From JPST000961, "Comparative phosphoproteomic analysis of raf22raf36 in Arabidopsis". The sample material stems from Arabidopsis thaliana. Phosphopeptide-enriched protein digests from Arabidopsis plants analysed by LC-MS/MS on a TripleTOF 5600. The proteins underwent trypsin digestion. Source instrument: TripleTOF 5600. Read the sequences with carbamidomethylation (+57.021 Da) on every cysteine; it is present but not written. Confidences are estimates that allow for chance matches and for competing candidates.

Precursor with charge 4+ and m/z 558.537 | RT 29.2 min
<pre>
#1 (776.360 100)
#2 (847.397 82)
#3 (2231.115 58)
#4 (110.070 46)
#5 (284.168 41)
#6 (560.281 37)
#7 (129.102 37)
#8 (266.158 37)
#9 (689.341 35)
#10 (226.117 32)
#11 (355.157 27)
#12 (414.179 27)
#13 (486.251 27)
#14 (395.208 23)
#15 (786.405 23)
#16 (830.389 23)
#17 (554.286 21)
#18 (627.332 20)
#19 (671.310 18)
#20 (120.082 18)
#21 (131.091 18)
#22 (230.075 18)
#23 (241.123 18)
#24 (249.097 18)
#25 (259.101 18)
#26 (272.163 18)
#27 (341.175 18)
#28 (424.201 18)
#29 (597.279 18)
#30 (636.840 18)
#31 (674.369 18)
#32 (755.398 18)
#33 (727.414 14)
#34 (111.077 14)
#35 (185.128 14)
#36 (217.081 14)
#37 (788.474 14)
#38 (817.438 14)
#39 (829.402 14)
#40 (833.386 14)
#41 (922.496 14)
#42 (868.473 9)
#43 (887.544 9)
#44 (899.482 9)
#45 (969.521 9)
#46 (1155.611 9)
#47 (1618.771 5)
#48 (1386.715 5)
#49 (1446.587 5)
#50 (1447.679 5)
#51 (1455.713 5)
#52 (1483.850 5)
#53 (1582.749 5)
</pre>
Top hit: KEEVKPQETTTLASEFEHK, highly likely
Calculated mass: 2230.1117 Da; Share of listed intensity explained: 57%; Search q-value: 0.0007; Neutral mass: 2230.119 Da; Residues whose order the peaks leave open: K1-V4, K5-L12, S14-E15, F16-E17, H18-K19
Ion assignments: 110.07 immonium H | 120.08 immonium F | 129.10 y1-H2O+ | 185.13 internal LA | 217.08 internal SE | 226.12 internal PQ | 241.12 b2-NH3+ | 284.17 y2+ | 395.21 y3-H2O+ | 414.18 internal FEH | 424.20 y7++ | 486.25 b4+ | 554.29 p-NH3++++ | 560.28 y4+ | 627.33 b11-H2O++ | 671.31 y5-H2O+ | 776.36 y6+ | 847.40 y7+ | 2231.12 p+